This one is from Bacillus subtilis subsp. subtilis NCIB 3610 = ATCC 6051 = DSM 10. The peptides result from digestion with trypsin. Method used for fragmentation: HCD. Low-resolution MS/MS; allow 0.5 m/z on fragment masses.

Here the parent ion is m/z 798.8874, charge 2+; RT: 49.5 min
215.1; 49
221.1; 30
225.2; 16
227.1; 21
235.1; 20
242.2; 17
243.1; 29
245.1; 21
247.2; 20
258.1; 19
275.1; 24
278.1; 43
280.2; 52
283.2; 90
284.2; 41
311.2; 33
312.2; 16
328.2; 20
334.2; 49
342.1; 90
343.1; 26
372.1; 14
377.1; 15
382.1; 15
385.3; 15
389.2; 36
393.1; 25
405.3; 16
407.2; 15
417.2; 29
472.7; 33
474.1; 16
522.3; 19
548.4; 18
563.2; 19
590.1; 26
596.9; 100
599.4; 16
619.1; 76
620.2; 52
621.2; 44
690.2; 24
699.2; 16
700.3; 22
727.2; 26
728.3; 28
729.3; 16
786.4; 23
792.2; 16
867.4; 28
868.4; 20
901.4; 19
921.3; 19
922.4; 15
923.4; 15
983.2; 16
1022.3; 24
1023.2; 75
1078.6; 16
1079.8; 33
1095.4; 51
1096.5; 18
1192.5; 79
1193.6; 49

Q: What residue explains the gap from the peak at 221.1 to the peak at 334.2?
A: gap=113.1; residue=leucine or isoleucine (L/I); residue mass=113.1

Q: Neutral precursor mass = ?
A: Mass (neutral) 1595.760 Da, computed as (m/z − 1.00728) × 2.

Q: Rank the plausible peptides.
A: YGIAPPETMDDFIK (99%)

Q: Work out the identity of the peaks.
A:
- 221.1: b2
- 242.2: y2-H2O
- 243.1: y2-NH3
- 334.2: b3
- 377.1: a4
- 389.2: y3-H2O
- 405.3: b4
- 407.2: y3
- 474.1: a5
- 522.3: y4
- 548.4: y9²⁺
- 596.9: y10²⁺
- 599.4: b6
- 700.3: a7
- 728.3: b7
- 729.3: b7 M+1
- 1095.4: y9
- 1096.5: y9 M+1
- 1192.5: y10
- 1193.6: y10 M+1

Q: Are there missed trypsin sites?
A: No.

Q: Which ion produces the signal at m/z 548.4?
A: m/z 548.4 is assigned as y9²⁺, that is, the last 9 residues (PETMDDFIK), charge 2+.

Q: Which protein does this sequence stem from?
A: Melibiose/raffinose/stachyose-binding protein MelE (melE, O34335), residues 153 to 166.